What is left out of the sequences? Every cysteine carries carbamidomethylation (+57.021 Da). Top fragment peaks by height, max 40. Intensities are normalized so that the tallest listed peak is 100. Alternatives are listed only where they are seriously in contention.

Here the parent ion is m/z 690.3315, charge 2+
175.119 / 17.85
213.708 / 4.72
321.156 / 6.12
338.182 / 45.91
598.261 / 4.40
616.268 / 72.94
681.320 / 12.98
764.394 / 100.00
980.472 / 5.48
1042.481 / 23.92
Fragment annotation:
- y1 +R, 175.119
- y2 +Y, 338.182
- y6, 764.394
- y8 +TD, 980.472
- b5, 616.268
- b9, 1042.481
- y2-NH3, 321.156
- b5-H2O, 598.261
- p-H2O(2+), 681.320
Peptide candidates:
#1 ENRTDPSIEYR (90%)
Modified residues: none | Chemical formula: C57H90N18O22 | Intensity explained: 98% | Bonds covered: 4 of 10 | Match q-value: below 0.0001 | Neutral mass: 1378.648 Da

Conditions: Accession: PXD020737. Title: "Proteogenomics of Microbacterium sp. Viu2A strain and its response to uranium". The analysed material came from Microbacterium sp. Conditions of this sample: strain: Viu2A. Cleavage enzyme: trypsin. Mass spectrometer used: Q Exactive HF.